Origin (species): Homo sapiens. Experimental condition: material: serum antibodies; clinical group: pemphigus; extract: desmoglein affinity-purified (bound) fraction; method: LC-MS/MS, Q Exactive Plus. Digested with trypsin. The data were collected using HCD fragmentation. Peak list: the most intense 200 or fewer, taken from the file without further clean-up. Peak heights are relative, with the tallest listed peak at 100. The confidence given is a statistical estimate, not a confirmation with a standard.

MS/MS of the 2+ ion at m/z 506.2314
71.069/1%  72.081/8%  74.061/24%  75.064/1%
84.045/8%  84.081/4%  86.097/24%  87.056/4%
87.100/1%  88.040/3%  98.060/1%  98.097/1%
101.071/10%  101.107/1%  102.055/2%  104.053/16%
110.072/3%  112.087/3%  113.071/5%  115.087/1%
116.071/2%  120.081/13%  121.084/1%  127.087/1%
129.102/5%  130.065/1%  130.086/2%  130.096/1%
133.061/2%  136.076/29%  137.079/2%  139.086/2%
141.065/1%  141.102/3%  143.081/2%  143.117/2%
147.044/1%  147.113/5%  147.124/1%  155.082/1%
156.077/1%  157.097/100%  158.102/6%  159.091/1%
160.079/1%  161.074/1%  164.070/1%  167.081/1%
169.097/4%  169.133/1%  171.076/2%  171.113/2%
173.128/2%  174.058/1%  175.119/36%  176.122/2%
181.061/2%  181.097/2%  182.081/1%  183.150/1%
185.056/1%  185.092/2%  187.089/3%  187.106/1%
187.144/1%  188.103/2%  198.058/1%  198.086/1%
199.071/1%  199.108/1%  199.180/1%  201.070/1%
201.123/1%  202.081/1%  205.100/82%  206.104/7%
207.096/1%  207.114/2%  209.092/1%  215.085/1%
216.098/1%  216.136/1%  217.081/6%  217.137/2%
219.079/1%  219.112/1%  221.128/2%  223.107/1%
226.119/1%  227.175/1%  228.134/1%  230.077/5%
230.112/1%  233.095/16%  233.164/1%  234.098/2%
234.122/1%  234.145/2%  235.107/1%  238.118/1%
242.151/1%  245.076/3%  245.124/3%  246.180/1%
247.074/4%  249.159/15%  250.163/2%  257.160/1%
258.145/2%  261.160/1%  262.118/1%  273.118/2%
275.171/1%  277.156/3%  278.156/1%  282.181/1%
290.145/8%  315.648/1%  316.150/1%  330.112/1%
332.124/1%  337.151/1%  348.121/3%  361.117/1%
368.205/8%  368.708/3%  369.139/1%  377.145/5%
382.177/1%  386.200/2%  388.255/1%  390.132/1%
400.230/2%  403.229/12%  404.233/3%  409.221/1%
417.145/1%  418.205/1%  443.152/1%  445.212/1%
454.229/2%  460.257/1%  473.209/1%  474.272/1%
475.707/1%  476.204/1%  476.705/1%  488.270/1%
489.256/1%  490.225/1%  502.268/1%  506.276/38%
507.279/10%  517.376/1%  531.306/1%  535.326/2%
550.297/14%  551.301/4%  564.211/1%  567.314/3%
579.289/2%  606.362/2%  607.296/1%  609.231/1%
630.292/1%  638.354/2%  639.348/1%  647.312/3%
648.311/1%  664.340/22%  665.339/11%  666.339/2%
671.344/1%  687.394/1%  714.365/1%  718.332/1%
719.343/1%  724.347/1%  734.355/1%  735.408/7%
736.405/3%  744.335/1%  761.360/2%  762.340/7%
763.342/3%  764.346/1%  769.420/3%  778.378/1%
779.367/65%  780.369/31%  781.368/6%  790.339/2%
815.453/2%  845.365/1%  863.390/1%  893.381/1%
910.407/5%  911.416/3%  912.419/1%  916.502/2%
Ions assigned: 175.119 y1 +R, 290.145 y2 +D, 403.229 y3 +L, 550.297 y4 +F, 664.340 y5 +N, 779.367 y6 +N[Deamidated], 910.407 y7 +M, 233.095 b2 +TM, 348.121 b3 +N[Deamidated], 609.231 b5 +NF, 273.118 y2-NH3, 386.200 y3-NH3, 647.312 y5-NH3, 761.360 y6-H2O, 762.340 y6-NH3, 893.381 y7-NH3, 215.085 b2-H2O, 330.112 b3-H2O, 74.061 a1, 205.100 a2, 202.081 int N[Deamidated]N-CO, 219.079 int MN[Deamidated]-CO, 230.077 int N[Deamidated]N, 233.164 int FL-CO, 234.122 int NF-CO, 247.074 int MN[Deamidated], 261.160 int FL, 262.118 int NF, 361.117 int MN[Deamidated]N, 377.145 int N[Deamidated]NF, 490.225 int N[Deamidated]NFL, 86.097 immonium L/I, 87.056 immonium N, 88.040 immonium D, 104.053 immonium M, 112.087 immonium R-NH3, 120.081 immonium F, 75.064 a1 isotope, 87.100 immonium L/I isotope, 121.084 immonium F isotope, 176.122 y1 isotope, 206.104 a2 isotope, 234.098 b2 isotope, 404.233 y3 isotope, 551.301 y4 isotope, 648.311 y5-NH3 isotope, 665.339 y5 isotope, 666.339 y5 2nd isotope, 763.342 y6-NH3 isotope, 764.346 y6-NH3 2nd isotope, 780.369 y6 isotope, 781.368 y6 2nd isotope, 911.416 y7 isotope, 912.419 y7 2nd isotope
ID: TMN[Deamidated]NFLDR, probability 0.99
PTMs: deamidation on N3
Chemical formula: C42H66N12O15S
Share of listed intensity explained: 53%
Cleavages seen: 7 of 7
Protein: Desmoglein-1 (DSG1, Q02413)
Residues: 220-227
Protein's organism: Homo sapiens
Observed mass: 1010.448 Da
Order taken from the database: none